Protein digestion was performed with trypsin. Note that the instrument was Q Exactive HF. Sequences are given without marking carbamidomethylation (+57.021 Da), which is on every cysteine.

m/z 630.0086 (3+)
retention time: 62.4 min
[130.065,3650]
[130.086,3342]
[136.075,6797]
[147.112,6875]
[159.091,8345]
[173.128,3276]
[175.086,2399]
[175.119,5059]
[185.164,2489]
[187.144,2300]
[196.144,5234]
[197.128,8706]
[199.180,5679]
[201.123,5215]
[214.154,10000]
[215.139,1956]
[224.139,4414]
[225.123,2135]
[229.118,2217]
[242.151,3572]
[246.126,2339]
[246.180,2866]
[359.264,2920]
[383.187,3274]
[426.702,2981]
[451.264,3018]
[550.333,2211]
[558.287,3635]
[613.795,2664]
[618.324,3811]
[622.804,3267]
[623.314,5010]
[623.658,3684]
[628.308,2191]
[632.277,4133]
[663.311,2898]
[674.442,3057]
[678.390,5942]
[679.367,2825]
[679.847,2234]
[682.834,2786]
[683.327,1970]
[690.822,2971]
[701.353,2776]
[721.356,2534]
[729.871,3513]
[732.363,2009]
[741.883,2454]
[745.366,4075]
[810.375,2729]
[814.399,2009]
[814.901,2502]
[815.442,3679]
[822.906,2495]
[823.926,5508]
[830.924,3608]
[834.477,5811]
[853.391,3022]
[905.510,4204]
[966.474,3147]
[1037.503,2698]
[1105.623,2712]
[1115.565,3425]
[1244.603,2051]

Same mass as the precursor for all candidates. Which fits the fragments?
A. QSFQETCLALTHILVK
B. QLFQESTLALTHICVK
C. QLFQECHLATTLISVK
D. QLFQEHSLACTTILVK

D
Matched b and y ions stand at 3 for A, 4 for B, 4 for C and 9 for D.

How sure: good
Peak labels: 147.11 -> y1 +K; 246.18 -> y2 +V; 359.26 -> y3 +L; 674.44 -> y6 +TTI; 834.48 -> y7 +C; 905.51 -> y8 +A; 1105.62 -> y10 +SL; 823.93 -> y14²⁺; 242.15 -> b2 +QL; 130.09 -> y1-NH3; 741.88 -> y13-NH3²⁺; 224.14 -> b2-H2O; 225.12 -> b2-NH3; 628.31 -> b5-H2O; 383.19 -> b6-H2O²⁺; 426.70 -> b7-H2O²⁺; 966.47 -> b8-NH3; 1037.50 -> b9-NH3; 214.15 -> a2